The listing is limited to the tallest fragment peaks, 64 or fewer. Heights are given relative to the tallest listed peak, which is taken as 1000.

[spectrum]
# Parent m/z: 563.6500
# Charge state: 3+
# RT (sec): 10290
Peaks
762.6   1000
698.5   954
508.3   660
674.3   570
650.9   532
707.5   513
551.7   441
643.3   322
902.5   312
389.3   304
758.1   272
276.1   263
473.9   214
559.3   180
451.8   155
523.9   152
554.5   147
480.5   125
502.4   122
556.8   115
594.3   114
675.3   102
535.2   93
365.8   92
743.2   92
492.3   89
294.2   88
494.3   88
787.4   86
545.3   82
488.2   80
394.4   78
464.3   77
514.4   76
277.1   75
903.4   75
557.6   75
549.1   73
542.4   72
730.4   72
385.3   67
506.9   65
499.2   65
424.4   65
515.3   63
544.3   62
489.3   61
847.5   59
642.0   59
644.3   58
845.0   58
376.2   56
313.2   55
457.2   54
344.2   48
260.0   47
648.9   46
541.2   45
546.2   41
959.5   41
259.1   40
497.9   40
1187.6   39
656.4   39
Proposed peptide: (+229.16)-NISVSGDIDGLITR (confidence 99%)
Modifications: a TMT 6/10/11-plex tag on the N-terminus
Calculated monoisotopic mass: 1687.9308 Da
Matched intensity: 63%
Bond coverage: 12 of 13
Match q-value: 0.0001
Protein's organism: Rattus norvegicus
Observed mass: 1687.928 Da
Cleavage: one end was not made by the enzyme
Explained peaks: y2-NH3 = 259.1, y2 = 276.1, b1 = 344.2, b5²⁺ = 365.8, y3 = 389.3, y8²⁺ or b7²⁺ = 451.8, b2 = 457.2, y9²⁺ = 480.5, y4 = 502.4, b8²⁺ = 508.3, y10²⁺ = 523.9, b3 = 544.3, b9-H2O²⁺ = 556.8, y5 = 559.3, b10²⁺ = 594.3, b4 = 643.3, b4+i = 644.3, b11²⁺ = 650.9, y6-H2O = 656.4, y6 = 674.3, y6+i = 675.3, b12-H2O²⁺ = 698.5, b12²⁺ = 707.5, b5 = 730.4, b13²⁺ = 758.1, b6 or y7 = 787.4, y8 = 902.5, y8+i = 903.4, y9 = 959.5, b10 = 1187.6

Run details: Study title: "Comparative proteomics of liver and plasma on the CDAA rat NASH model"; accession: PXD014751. The sample under study is from Rattus norvegicus. Experimental condition: strain: Han Wistar (RjHan:WI); time: 12 weeks on diet; diet: CDAA and CSAA animals mixed in one TMT plex. Proteins were subjected to digestion with trypsin. Run on Orbitrap Fusion Lumos, fragmented with CID. The fragment scans are low resolution (about ±0.5 m/z).